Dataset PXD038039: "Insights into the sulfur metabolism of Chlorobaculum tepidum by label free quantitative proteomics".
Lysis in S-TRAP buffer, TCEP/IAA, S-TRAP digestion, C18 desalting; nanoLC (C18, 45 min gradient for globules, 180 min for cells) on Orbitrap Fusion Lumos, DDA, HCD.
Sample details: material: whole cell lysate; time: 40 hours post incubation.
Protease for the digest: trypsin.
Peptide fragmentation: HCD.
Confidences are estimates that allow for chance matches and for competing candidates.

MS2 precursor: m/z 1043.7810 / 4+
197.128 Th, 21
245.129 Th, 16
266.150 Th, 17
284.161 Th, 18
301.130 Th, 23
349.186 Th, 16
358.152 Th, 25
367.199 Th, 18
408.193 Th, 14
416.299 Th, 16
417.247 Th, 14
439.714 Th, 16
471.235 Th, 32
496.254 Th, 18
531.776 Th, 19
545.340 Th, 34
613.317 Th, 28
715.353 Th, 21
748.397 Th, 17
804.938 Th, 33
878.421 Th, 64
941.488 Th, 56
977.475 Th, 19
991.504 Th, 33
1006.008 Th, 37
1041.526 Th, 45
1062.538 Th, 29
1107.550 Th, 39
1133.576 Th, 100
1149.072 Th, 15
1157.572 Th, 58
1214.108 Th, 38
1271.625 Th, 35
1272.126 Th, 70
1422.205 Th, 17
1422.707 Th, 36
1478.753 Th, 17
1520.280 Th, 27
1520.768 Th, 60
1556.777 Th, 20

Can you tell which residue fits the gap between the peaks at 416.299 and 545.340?
A difference of 129.041 is observed; it matches glutamate (E), residue mass 129.043.

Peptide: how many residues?
Residue count: 37.

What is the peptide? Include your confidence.
1) YHGLPFYIAAPVSTIDITMAEGSEIPIEERNPDELRK [almost certain, 99%]

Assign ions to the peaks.
* 416.30 = y3 +LRK
* 545.34 = y4 +E
* 748.40 = y12 2+
* 804.94 = y13 2+ +I
* 941.49 = y16 2+ +GSE
* 1006.01 = y17 2+ +E
* 1041.53 = y18 2+ +A
* 1157.57 = y20 2+ +TM
* 1214.11 = y21 2+ +I
* 1271.63 = y22 2+ +D
* 1422.21 = y25 2+ +STI
* 1520.28 = y27 2+ +PV
* 301.13 = b2 +YH
* 358.15 = b3 +G
* 471.24 = b4 +L
* 715.35 = b6 +PF
* 878.42 = b7 +Y
* 439.71 = b7 2+
* 991.50 = b8 +I
* 496.25 = b8 2+
* 1062.54 = b9 +A
* 531.78 = b9 2+
* 1133.58 = b10 +A
* 1478.75 = y12-NH3
* 197.13 = internal PV
* 245.13 = internal PF
* 266.15 = internal PVS-H2O
* 284.16 = internal PVS
* 408.19 = internal PFY
* 613.32 = internal PVSTID
* 1272.13 = y22 2+ isotope
* 1422.71 = y25 2+ isotope

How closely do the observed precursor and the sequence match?
The theoretical m/z is 1043.7807, which gives an error of +0.3 ppm.

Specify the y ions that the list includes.
y3, y4, y12, y13, y16, y17, y18, y20, y21, y22, y25 and y27.

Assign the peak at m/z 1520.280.
Assignment for m/z 1520.280: y27 2+, i.e. the last 27 residues (PVSTIDITMAEGSEIPIEERNPDELRK), charge 2+.

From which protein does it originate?
Methylthioribose-1-phosphate isomerase (mtnA, Q8KBH1), residues 268 to 304.